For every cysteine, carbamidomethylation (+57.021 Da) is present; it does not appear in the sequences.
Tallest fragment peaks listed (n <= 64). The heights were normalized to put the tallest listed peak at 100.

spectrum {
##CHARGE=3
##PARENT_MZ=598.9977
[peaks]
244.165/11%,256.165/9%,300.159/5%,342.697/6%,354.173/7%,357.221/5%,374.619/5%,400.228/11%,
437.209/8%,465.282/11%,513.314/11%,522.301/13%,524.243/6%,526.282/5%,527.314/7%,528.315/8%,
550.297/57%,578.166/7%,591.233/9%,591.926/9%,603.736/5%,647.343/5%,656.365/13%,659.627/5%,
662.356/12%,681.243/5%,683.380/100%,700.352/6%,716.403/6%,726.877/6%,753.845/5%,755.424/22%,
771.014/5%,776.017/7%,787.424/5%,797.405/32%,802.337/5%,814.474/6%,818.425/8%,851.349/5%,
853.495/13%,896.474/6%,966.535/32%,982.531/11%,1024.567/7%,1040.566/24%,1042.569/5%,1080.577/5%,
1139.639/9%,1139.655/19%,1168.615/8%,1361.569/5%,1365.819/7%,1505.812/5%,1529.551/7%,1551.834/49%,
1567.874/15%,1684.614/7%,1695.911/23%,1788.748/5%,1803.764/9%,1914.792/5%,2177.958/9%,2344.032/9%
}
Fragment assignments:
y2: 244.165
y7: 814.474
y9: 1040.566
y10: 1139.639
y15: 1695.911
b6: 656.365
b7: 755.424
b10: 1080.577
b14: 1551.834
internal-GEI: 300.159
Top hit: VEGEIKVPEVDIKDPK
Estimated probability: 0.90
PTMs: none; Molecular formula: C80H135N19O27; Theoretical neutral mass: 1793.9775 Da; Intensity explained: 22%; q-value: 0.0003; Taxon: Mus musculus; Order not fixed by the main ion series: E2-K6, P8-E9, D11-D14, P15-K16

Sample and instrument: The sample under study is from Mus musculus. Recorded for this sample: material: sperm from caudal epididymis; time: 8 weeks old; multiplexed genotypes: Tmem232 knockout and wild type. Peptides were generated by digestion with trypsin. The instrument used was timsTOF Pro. Fragments with a clear isotope pattern were recalculated as singly charged ions.